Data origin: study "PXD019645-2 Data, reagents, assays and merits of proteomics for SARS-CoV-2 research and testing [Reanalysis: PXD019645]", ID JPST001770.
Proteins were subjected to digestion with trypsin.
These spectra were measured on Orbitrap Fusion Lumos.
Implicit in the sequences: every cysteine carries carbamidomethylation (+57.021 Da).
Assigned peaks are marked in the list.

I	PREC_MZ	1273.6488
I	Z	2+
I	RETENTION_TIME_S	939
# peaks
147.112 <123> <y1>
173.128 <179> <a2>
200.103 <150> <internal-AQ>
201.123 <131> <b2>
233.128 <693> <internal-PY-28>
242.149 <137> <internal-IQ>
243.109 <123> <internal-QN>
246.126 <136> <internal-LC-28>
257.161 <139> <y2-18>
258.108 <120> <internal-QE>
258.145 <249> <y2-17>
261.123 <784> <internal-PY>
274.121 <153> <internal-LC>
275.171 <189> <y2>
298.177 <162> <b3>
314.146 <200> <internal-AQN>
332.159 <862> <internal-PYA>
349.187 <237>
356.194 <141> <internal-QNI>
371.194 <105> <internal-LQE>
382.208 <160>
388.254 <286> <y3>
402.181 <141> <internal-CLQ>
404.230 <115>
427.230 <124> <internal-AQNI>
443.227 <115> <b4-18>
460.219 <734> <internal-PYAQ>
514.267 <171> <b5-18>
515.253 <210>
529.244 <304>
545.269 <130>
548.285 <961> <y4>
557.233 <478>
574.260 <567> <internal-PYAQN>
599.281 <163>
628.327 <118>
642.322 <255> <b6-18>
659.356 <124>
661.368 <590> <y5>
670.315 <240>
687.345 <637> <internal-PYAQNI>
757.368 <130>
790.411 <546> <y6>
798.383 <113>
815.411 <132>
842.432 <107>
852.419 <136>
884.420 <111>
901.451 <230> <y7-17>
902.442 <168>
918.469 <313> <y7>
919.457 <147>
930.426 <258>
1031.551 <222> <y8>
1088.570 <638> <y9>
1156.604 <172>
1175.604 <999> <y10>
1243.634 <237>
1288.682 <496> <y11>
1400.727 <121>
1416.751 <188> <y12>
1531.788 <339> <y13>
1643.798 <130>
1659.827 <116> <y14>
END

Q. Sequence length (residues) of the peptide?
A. The peptide is 22 residues long.

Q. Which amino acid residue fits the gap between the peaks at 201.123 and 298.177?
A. Spacing 97.054 -> proline (P), residue mass 97.053.

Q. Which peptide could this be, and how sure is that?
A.
#1 SLPYAQNIQDQLSGLQELCLQK (prob. 0.99)